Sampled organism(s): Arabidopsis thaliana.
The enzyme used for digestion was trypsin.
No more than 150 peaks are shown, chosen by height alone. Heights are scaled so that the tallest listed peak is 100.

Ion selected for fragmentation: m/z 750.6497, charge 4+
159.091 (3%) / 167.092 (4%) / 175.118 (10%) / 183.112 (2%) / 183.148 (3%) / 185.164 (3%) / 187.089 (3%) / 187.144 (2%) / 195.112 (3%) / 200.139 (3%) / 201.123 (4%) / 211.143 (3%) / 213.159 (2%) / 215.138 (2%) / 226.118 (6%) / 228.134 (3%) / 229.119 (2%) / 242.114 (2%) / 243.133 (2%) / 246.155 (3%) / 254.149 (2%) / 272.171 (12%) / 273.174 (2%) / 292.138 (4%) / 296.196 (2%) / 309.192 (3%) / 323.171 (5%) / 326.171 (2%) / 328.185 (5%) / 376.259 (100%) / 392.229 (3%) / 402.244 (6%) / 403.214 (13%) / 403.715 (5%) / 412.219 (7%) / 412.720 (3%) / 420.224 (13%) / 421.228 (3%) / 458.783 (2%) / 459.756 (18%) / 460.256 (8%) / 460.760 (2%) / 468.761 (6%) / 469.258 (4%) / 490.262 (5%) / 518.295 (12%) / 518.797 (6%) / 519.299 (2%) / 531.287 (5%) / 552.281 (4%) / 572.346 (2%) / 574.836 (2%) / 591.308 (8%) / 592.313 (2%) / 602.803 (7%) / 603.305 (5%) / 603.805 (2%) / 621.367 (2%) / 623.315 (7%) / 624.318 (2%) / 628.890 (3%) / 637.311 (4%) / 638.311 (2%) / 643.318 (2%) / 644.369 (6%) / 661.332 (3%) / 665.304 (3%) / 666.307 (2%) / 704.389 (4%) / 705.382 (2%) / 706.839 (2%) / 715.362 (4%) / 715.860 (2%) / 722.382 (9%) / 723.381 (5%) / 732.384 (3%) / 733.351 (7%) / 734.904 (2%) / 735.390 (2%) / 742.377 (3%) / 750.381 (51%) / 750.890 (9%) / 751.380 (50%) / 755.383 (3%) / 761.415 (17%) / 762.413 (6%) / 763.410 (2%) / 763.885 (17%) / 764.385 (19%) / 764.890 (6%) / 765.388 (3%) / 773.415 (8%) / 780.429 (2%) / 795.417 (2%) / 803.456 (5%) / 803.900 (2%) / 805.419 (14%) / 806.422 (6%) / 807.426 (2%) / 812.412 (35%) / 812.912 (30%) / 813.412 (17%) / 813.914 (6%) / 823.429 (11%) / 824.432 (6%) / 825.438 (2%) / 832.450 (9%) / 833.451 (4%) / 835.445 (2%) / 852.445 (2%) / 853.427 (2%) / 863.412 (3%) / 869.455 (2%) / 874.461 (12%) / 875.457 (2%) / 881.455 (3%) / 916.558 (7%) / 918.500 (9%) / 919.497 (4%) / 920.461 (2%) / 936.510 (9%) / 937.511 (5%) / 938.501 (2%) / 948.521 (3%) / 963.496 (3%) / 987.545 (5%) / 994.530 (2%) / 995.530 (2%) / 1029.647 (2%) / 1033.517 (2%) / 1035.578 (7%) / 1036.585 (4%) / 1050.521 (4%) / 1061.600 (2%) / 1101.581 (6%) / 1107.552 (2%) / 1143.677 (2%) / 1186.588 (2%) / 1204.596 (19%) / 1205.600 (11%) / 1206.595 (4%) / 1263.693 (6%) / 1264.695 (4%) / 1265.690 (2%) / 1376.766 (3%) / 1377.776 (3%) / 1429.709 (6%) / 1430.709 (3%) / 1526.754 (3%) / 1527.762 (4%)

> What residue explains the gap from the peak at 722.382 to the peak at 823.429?
The peaks are 101.047 apart, matching threonine (T) with residue mass 101.048.

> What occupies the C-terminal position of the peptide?
R = arginine.

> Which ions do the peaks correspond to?
175.118 y1, 183.112 int VT-18, 183.148 int LP-28, 185.164 int IV-28, 187.144 int TI-28, 195.112 int PP, 201.123 int VT, 211.143 int LP, 213.159 int IV, 215.138 int TI, 226.118 int PQ, 229.119 int LD, 242.114 int PGS, 243.133 int LE, 292.138 b3-18, 323.171 int PPQ, 326.171 int DLP, 328.185 int VLD, 403.214 b8-18^2, 403.715 b8-18^2 isotope, 412.219 b8^2, 412.720 b8^2 isotope, 420.224 int PPPQ, 421.228 int PPPQ isotope, 459.756 b9-18^2, 460.256 b9-18^2 isotope, 460.760 b9-18^2 2nd isotope, 468.761 b9^2, 469.258 b9^2 isotope, 490.262 y4, 518.295 b10^2, 518.797 b10^2 isotope, 519.299 b10^2 2nd isotope, 552.281 b5, 574.836 b11^2, 591.308 y5, 592.313 y5 isotope, 602.803 y12^2, 603.305 y12^2 isotope, 603.805 y12^2 2nd isotope, 623.315 b6, 624.318 b6 isotope, 704.389 y6, 706.839 y14-17^2, 715.362 y14^2, 715.860 y14^2 isotope, 722.382 b7, 723.381 b7 isotope, 761.415 y7, 762.413 y7 isotope, 763.410 y7 2nd isotope, 763.885 y15^2, 764.385 y15^2 isotope, 764.890 y15^2 2nd isotope, 765.388 y15^2 3rd isotope, 803.900 y16-17^2, 805.419 b8-18, 806.422 b8-18 isotope, 807.426 b8-18 2nd isotope, 812.412 y16^2, 812.912 y16^2 isotope, 813.412 y16^2 2nd isotope, 813.914 y16^2 3rd isotope, 823.429 b8, 824.432 b8 isotope, 825.438 b8 2nd isotope, 832.450 y8, 833.451 y8 isotope, 918.500 b9-18, 919.497 b9-18 isotope, 936.510 b9, 937.511 b9 isotope, 963.496 y9, 1035.578 b10, 1036.585 b10 isotope, 1050.521 y10, 1107.552 y11, 1186.588 y12-18, 1204.596 y12, 1205.600 y12 isotope, 1206.595 y12 2nd isotope, 1263.693 b12, 1264.695 b12 isotope, 1265.690 b12 2nd isotope, 1376.766 b13, 1377.776 b13 isotope, 1429.709 y14, 1430.709 y14 isotope, 1526.754 y15, 1527.762 y15 isotope

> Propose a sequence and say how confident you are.
HTALEAVTIVLDLPPPQPGSMAGLTSIDR
Certainty: near certain